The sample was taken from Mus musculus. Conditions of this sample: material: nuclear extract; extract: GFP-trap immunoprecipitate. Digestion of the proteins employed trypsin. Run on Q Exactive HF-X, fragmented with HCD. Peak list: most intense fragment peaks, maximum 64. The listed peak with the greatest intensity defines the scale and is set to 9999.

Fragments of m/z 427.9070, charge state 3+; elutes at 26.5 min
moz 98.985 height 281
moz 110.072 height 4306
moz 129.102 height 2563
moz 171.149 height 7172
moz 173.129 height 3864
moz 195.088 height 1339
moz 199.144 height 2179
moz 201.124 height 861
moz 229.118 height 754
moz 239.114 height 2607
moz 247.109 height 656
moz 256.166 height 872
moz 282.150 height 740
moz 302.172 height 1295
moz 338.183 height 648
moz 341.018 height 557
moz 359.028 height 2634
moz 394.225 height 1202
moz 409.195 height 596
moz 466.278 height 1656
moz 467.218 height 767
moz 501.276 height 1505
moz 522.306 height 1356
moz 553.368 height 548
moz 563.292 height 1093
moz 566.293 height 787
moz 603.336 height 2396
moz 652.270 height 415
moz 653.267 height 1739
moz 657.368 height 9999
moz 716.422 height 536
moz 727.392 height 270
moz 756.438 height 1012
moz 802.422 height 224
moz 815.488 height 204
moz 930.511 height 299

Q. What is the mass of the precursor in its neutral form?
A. Neutral mass: 1280.699 Da; formula: (m/z − 1.00728) × 3.

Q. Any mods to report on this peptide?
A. No, nothing to report.

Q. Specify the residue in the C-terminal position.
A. Lysine, written K.

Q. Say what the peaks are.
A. 466.278: y3; 603.336: y4; 302.172: y4^2; 716.422: y5; 815.488: y6; 930.511: y7; 522.306: y8^2; 394.225: y9^3; 239.114: b2; 566.293: b5; 129.102: y1-18; 110.072: immonium H

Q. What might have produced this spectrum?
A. THIDVIHYRK (0.99)